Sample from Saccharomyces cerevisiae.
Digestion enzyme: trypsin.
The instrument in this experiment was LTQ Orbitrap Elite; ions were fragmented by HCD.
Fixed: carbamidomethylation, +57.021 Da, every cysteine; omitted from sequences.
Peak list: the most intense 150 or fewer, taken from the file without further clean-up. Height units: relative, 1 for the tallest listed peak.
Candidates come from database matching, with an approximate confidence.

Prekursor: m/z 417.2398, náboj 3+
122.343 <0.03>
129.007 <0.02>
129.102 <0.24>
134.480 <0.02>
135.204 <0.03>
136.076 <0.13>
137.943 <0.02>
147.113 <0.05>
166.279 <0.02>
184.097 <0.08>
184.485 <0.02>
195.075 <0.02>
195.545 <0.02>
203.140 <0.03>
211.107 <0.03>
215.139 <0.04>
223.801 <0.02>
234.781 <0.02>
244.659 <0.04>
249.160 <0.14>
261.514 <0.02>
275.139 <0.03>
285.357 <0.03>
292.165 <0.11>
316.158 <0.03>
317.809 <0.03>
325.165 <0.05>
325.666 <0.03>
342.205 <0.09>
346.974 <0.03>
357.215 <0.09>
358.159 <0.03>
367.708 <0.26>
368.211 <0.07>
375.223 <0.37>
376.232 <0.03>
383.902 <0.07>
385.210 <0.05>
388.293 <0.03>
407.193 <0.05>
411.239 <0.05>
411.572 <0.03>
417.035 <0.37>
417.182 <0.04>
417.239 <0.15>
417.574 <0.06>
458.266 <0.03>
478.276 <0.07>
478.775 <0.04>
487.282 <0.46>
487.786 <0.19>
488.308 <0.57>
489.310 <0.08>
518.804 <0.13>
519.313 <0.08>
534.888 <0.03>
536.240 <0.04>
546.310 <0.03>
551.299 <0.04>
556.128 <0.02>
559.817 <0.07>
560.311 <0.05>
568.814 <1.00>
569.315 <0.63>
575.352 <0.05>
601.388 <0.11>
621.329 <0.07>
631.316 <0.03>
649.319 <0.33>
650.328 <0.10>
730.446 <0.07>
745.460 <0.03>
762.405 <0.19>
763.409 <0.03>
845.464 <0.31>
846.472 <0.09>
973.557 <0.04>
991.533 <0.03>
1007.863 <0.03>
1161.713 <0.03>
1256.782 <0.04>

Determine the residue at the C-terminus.
Lysine (K)

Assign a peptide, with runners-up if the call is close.
LYKDEIIK(succ)K
Estimated confidence: 99%

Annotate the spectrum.
y1-H2O+ 129.10
immonium Y 136.08
y1+ 147.11
y3++ 244.66
a2+ 249.16
internal-YK 292.17
b5-H2O++ 316.16
b5++ 325.17
b5++ M+1 325.67
internal-IK(succ) 342.21
y2-H2O+ 357.22
internal-DEI 358.16
y2+ 375.22
internal-YKD 407.19
precursor-H2O+++ 411.24
precursor-H2O+++ M+1 411.57
precursor+++ 417.24
precursor+++ M+1 417.57
y7-H2O++ 478.28
y7-H2O++ M+1 478.78
y7++ 487.28
y7++ M+1 487.79
y3+ 488.31
y3+ M+1 489.31
y8++ 568.81
y8++ M+1 569.32
y4+ 601.39
a5+ 621.33
b5-H2O+ 631.32
b5+ 649.32
b5+ M+1 650.33
b6+ 762.41
b6+ M+1 763.41
y6+ 845.46
y6+ M+1 846.47
y7+ 973.56

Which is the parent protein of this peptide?
Dihydrolipoyllysine-residue succinyltransferase component of 2-oxoglutarate dehydrogenase complex, mitochondrial (KGD2, P19262), residues 278 to 286.